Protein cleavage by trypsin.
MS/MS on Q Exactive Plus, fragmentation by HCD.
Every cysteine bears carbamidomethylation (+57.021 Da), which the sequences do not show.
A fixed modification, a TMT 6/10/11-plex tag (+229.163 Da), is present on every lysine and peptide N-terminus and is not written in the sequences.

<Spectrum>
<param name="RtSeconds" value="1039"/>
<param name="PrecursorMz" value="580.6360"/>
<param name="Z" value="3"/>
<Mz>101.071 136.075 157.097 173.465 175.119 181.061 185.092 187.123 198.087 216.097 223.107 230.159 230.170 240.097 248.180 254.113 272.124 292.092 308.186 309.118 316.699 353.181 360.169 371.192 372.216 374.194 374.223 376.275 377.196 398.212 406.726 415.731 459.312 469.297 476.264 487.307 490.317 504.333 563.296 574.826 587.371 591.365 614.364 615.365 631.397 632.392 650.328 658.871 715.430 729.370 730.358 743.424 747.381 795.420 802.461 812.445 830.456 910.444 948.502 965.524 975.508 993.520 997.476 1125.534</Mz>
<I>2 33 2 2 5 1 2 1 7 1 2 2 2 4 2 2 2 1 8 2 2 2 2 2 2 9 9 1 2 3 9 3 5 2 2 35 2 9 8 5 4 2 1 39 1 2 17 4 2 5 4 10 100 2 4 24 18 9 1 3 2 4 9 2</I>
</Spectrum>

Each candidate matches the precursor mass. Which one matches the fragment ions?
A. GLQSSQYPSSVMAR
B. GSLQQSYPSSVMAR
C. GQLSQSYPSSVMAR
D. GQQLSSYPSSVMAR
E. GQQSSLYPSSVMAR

Option B, GSLQQSYPSSVMAR. Matched fragment ions of the b and y series: 12 for A, 16 for B, 14 for C, 12 for D and 10 for E.

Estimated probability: 99%
Assignments:
m/z 175.12: y_1
m/z 377.20: y_3
m/z 476.26: y_4
m/z 563.30: y_5
m/z 650.33: y_6
m/z 747.38: y_7
m/z 374.19: y_7 2+
m/z 910.44: y_8
m/z 997.48: y_9
m/z 1125.53: y_10
m/z 374.22: b_2
m/z 487.31: b_3
m/z 615.37: b_4
m/z 743.42: b_5
m/z 830.46: b_6
m/z 993.52: b_7
m/z 360.17: y_3-NH3
m/z 729.37: y_7-H2O
m/z 730.36: y_7-NH3
m/z 469.30: b_3-H2O
m/z 812.45: b_6-H2O
m/z 975.51: b_7-H2O
m/z 459.31: a_3
m/z 587.37: a_4
m/z 715.43: a_5
m/z 802.46: a_6
m/z 965.52: a_7
m/z 157.10: internal-PS-CO
m/z 185.09: internal-PS
m/z 198.09: internal-QS-H2O
m/z 216.10: internal-QS
m/z 254.11: internal-PSS-H2O
m/z 272.12: internal-PSS
m/z 371.19: internal-PSSV
m/z 101.07: imm. Q
m/z 136.08: imm. Y
m/z 230.17: tag ion